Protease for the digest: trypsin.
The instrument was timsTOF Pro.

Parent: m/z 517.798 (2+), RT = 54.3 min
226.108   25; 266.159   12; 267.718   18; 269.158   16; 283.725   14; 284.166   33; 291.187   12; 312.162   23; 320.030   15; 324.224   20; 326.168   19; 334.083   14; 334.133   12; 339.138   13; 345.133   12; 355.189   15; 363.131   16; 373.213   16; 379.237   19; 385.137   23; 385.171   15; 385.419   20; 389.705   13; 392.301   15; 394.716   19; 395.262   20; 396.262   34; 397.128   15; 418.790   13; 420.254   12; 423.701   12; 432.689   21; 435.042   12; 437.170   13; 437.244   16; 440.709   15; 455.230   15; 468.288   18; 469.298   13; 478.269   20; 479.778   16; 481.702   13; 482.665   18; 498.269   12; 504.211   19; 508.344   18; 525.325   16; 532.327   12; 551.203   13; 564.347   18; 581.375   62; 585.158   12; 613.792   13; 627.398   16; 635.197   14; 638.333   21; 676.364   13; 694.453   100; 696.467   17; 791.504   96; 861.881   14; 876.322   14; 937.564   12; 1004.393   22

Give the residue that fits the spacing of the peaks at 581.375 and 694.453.
The match is leucine or isoleucine (L/I): gap 113.078, residue mass 113.084.

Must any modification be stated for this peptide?
None.

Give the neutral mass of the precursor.
Subtract 1.00728 from the m/z and multiply the result by 2: 1033.581 Da.

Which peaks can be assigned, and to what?
y2 +HK 284.166 | y4 +AI 468.288 | y5 +I 581.375 | y5²⁺ 291.187 | y6 +L 694.453 | y7 +P 791.504 | y7²⁺ 396.262 | b7 638.333 | y2-H2O 266.159 | y5-NH3 564.347 | int(PLI) 324.224 | int(APLI) 395.262 | int(PLIAI) 508.344

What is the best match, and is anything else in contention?
DGAPLIAIHK 99%

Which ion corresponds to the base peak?
The ion y6 gives the peak at m/z 694.453; it corresponds to the last 6 residues (LIAIHK), charge 1+.